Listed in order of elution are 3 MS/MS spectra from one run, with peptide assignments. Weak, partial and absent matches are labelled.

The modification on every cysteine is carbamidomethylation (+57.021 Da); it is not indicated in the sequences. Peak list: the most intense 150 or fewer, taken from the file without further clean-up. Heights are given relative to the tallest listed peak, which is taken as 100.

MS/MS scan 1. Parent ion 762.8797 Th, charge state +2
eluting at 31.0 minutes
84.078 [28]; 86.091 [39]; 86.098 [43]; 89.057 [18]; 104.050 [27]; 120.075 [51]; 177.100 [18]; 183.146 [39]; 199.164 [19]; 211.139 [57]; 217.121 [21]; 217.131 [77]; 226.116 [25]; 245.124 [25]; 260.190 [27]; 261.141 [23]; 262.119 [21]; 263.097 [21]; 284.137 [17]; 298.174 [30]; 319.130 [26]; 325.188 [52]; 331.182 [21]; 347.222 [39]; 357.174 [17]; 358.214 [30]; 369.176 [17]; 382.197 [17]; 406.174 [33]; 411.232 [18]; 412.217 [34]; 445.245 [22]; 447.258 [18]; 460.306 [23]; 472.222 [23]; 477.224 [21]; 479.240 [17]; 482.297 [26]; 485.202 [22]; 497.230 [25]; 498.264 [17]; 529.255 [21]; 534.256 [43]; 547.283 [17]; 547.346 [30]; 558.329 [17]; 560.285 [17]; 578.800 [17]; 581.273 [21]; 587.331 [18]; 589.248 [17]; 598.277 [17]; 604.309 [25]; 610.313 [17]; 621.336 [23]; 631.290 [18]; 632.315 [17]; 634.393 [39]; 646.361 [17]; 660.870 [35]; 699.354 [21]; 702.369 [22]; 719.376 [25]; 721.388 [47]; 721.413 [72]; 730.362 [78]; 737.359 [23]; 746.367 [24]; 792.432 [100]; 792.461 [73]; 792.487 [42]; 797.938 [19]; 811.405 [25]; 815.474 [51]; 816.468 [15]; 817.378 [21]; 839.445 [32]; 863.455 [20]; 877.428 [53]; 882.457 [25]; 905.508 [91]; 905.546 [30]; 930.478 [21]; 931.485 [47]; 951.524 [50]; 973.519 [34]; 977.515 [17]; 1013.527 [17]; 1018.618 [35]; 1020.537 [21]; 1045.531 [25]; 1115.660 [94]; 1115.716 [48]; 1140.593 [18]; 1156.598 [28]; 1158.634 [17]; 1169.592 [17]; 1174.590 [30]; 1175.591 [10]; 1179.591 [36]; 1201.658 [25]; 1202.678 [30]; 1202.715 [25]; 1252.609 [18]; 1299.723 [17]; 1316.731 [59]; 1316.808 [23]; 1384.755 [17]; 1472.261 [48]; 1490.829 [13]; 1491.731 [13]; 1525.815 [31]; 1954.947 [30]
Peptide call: no peptide assigned
A peptide near this m/z would explain some peaks: MILSGFNPLNSPLIASSSLSLK, 3+, precursor 763.75. Ions: b3 358.214, b4 445.245, y4 460.306, y5 547.346, y7 721.413, b9 973.519, y10 1018.618, y11 1115.660, b11 1174.590, y12 1202.715, y13 1316.731

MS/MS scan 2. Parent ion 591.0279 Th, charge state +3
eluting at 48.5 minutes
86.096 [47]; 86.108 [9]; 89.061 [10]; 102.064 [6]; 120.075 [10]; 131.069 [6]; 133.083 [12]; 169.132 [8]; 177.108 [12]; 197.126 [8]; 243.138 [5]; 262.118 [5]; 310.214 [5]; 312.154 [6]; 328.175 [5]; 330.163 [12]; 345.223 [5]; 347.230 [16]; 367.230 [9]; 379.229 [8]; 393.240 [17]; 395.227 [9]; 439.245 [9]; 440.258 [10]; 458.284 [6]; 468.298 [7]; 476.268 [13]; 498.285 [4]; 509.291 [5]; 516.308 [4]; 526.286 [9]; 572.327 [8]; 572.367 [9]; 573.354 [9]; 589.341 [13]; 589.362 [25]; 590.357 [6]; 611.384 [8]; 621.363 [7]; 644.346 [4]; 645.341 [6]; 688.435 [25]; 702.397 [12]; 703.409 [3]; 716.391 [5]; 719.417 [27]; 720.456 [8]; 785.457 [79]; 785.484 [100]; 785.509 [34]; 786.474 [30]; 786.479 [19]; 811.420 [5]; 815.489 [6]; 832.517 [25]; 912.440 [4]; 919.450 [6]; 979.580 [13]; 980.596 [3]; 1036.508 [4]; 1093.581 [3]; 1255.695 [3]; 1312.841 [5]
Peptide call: none found

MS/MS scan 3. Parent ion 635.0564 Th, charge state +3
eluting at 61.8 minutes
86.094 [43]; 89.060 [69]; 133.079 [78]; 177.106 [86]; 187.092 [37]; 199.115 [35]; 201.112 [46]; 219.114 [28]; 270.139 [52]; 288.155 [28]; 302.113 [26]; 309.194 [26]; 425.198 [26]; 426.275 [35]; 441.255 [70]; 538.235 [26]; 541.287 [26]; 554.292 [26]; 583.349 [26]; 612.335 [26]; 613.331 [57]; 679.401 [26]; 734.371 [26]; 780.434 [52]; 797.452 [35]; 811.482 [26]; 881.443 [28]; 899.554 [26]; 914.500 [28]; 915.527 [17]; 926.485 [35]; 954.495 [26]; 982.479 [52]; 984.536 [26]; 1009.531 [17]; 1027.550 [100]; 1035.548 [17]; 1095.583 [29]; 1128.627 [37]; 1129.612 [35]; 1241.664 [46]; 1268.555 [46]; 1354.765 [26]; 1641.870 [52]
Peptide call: not identified

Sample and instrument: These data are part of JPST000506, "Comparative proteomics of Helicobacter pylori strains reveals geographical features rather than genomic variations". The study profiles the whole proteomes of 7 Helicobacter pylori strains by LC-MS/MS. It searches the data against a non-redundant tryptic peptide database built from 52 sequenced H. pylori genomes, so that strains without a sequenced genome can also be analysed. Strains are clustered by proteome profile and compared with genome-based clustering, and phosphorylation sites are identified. Sample conditions: organism: Helicobacter pylori. Proteolysis was carried out with trypsin.